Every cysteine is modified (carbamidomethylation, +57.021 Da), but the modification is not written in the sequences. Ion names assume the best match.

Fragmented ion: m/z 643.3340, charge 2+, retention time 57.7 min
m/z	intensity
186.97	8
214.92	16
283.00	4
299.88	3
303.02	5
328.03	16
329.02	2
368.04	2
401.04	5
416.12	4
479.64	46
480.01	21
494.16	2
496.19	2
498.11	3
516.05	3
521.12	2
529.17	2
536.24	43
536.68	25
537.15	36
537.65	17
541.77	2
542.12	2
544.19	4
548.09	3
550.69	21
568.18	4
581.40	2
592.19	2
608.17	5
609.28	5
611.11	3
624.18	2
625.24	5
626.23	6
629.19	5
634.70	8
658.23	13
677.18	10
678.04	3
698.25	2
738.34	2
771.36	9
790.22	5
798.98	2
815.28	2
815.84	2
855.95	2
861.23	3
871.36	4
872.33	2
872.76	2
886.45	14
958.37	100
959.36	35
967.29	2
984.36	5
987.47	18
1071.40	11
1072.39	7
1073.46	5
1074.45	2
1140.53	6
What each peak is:
a2	186.97
b2	214.92
b3	328.03
y3-H2O	401.04
y8++	479.64
b5	496.19
y9++	536.24
y4	548.09
b6	609.28
y5	677.18
y5 M+1	678.04
b7	738.34
y6	790.22
y7	861.23
y8	958.37
y8 M+1	959.36
y9	1071.40
y9 M+1	1072.39
Interpretation: TLLPAIEEEDR
Match confidence: 0.99
Lower-ranked matches: nothing close
PTMs: none
Precursor mass error: -2.1 ppm
Explained intensity: 52%
Bonds covered: 6 of 10
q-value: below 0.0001
Order taken from the database: T1-L2, E8-R11

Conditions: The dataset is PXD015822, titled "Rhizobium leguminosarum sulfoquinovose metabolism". This sample is of Rhizobium cf. leguminosarum origin. Sample conditions: material: whole cell lysate; treatment: sulfoquinovose. Protein cleavage by trypsin. Instrument: LTQ Orbitrap Elite, CID. Low-resolution MS/MS; allow 0.5 m/z on fragment masses.